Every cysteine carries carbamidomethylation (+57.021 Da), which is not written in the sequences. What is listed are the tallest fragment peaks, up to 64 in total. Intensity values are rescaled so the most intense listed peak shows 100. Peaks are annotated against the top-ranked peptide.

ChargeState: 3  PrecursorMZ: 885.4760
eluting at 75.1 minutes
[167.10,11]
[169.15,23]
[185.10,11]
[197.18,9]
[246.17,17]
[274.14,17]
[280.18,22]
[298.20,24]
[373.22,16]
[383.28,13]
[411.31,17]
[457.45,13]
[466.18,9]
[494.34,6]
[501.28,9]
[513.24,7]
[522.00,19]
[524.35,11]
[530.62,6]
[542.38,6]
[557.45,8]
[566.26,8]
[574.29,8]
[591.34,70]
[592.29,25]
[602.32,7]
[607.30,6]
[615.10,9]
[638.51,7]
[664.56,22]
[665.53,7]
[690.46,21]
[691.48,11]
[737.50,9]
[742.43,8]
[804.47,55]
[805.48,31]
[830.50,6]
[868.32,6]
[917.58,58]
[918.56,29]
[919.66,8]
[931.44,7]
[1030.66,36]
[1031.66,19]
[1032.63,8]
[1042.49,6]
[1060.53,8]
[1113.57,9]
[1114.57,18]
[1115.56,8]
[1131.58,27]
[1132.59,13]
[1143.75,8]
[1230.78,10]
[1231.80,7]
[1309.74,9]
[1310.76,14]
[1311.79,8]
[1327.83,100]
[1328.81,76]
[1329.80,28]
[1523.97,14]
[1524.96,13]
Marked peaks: {"y(2) +AR": 246.17, "y(4) +FT": 494.34, "y(5) +P": 591.34, "y(6) +V": 690.46, "y(7) +N": 804.47, "y(8) +L": 917.58, "y(9) +I": 1030.66, "y(10) +L": 1143.75, "y(11) +S": 1230.78, "y(12) +P": 1327.83, "y(14) +PV": 1523.97, "b(2) +CL": 274.14, "b(3) +V": 373.22, "b(4) +Q": 501.28, "b(5) +T": 602.32, "b(8) +GGN": 830.50, "b(9) +T": 931.44, "b(10) +E": 1060.53, "b(11) +A": 1131.58, "b(11)++": 566.26, "b(12)++ +P": 615.10, "y(12)-NH3": 1310.76, "b(10)-H2O": 1042.49, "b(11)-H2O": 1113.57, "b(11)-NH3": 1114.57, "y(12)++ or b(13)++": 664.56, "b(13)-H2O or y(12)-H2O": 1309.74, "y(5) isotope": 592.29, "y(6) isotope": 691.48, "y(7) isotope": 805.48, "y(8) isotope": 918.56, "y(9) isotope": 1031.66, "b(11)-NH3 isotope": 1115.56, "b(11) isotope": 1132.59, "y(12)-NH3 isotope": 1311.79, "y(12) isotope": 1328.81, "y(14) isotope": 1524.96}
Proposed peptide: CLVQTGGNTEAPVPSLILNVPFTAR
Probability correct: 99%
Modified residues: only the fixed ones; Calculated mass: 2653.3898 Da; Precursor error: +6.2 ppm; Backbone bonds with an ion: 19 of 24; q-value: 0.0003; Protein match: Uncharacterized protein (Tb09.211.2010, Q38DV3); Protein positions: 163-187; Measured neutral mass: 2653.406 Da

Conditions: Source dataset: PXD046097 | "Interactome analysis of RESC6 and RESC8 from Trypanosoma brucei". The sample was obtained from Trypanosoma brucei. Digestion enzyme: trypsin. For these measurements the instrument was Orbitrap Fusion Lumos and fragmentation was done by HCD. Fragments were measured at unit resolution, so match them within 0.5 m/z.